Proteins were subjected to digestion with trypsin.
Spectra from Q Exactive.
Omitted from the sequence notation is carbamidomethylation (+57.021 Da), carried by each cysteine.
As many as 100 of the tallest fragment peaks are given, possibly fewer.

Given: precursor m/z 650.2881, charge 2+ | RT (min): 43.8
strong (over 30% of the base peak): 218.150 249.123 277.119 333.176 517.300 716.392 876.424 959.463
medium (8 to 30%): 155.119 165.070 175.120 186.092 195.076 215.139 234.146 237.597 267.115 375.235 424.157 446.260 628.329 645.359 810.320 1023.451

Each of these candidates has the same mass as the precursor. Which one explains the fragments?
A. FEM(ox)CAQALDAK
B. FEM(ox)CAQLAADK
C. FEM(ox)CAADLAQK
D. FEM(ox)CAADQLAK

It is A, FEM(ox)CAQALDAK.

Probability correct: 99%
Peaks accounted for: 218.150 (y2), 249.123 (a2), 277.119 (b2), 333.176 (y3), 424.157 (b3), 446.260 (y4), 517.300 (y5), 628.329 (y6-NH3), 645.359 (y6), 716.392 (y7), 876.424 (y8), 959.463 (y9-CH4SO), 1023.451 (y9)